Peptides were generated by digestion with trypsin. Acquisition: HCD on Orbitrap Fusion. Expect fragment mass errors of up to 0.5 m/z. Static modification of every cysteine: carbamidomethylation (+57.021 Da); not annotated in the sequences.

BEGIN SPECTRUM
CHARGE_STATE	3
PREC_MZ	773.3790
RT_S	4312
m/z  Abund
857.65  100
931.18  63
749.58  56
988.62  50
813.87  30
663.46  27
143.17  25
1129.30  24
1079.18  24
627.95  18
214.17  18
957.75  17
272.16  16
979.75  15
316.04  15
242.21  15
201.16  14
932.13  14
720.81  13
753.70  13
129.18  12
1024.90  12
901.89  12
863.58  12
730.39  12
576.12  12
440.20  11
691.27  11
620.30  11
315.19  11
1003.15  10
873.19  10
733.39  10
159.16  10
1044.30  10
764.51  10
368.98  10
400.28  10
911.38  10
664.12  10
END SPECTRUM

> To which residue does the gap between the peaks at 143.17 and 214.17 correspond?
A gap of 71.00 fits alanine (A), residue mass 71.04.

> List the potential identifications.
AAAEDFSEGDALLTAGERIEPR, almost certain, 99%

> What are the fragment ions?
y2 272.16
y3^2 201.16
y6^2 400.28
y11^2 627.95
y12^2 663.46
y13^2 720.81
y14^2 749.58
y15^2 813.87
y16^2 857.65
y17^2 931.18
y18^2 988.62
b2 143.17
b3 214.17
y18-H2O^2 979.75
b5-H2O 440.20
a4 315.19

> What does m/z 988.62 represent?
The peak at m/z 988.62 is y18^2: the last 18 residues (DFSEGDALLTAGERIEPR), charge 2+.

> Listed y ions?
y2, y3, y6, y11, y12, y13, y14, y15, y16, y17 and y18.

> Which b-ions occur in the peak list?
b2 and b3.

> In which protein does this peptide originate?
Molybdopterin molybdenumtransferase (TK0001_2938, A0A2N9AQW3), residues 122 to 143.